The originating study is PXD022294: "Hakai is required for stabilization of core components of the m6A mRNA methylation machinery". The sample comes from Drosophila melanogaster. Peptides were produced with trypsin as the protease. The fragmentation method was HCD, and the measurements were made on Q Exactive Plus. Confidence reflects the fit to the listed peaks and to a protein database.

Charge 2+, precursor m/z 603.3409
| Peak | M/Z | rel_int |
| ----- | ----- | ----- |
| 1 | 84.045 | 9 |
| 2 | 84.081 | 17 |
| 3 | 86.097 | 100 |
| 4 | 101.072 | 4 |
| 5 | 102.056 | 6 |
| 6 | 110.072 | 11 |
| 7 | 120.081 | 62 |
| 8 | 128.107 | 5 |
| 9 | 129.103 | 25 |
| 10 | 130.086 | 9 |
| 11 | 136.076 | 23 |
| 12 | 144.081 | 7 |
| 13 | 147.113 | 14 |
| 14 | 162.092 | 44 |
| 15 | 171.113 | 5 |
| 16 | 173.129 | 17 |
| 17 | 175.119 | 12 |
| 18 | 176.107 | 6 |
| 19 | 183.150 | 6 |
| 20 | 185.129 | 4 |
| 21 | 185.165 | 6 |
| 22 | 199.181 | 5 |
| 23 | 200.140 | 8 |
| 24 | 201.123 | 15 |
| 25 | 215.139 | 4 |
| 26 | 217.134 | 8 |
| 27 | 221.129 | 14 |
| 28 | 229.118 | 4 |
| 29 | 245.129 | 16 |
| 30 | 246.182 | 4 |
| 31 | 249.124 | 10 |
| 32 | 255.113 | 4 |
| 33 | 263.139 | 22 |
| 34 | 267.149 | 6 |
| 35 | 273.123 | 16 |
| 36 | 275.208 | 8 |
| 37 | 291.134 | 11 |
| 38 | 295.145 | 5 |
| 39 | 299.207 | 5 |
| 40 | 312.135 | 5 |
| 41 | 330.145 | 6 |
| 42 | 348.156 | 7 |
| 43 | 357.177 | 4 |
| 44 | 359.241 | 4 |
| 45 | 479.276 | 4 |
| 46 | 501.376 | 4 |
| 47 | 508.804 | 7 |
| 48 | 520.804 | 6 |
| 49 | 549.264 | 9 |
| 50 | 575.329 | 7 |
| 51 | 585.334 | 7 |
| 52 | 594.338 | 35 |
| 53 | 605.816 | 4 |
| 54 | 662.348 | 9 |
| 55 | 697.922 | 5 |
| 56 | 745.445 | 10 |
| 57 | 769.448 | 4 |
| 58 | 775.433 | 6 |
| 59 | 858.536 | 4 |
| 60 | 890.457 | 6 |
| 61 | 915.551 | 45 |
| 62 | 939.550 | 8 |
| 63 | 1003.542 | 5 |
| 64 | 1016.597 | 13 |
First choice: [Acetyl]-FTGLEDLLKK (85%)
PTMs: acetylation on the N-terminus | Matched intensity: 64% | Backbone bonds with an ion: 7 of 9 | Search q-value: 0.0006 | Protein: E3 SUMO-protein ligase RanBP2 (Nup358, A0A0B4K7J2) | Protein positions: 895-904 | Organism: Drosophila melanogaster | Observed mass: 1204.667 Da | Residues the ladder does not order: E5-D6
Ions assigned: 84.045 (imm. E-H2O); 84.081 (imm. K-NH3); 86.097 (imm. L/I); 102.056 (imm. E); 120.081 (imm. F); 129.103 (y1-H2O); 130.086 (y1-NH3); 147.113 (y1); 162.092 (a1); 171.113 (internal GL); 201.123 (internal DL-CO); 229.118 (internal DL); 263.139 (a2); 273.123 (b2-H2O); 275.208 (y2); 291.134 (b2); 330.145 (b3-H2O); 348.156 (b3); 501.376 (y4); 508.804 (y9(2+)); 594.338 (prec-H2O(2+)); 745.445 (y6); 858.536 (y7); 915.551 (y8); 1016.597 (y9)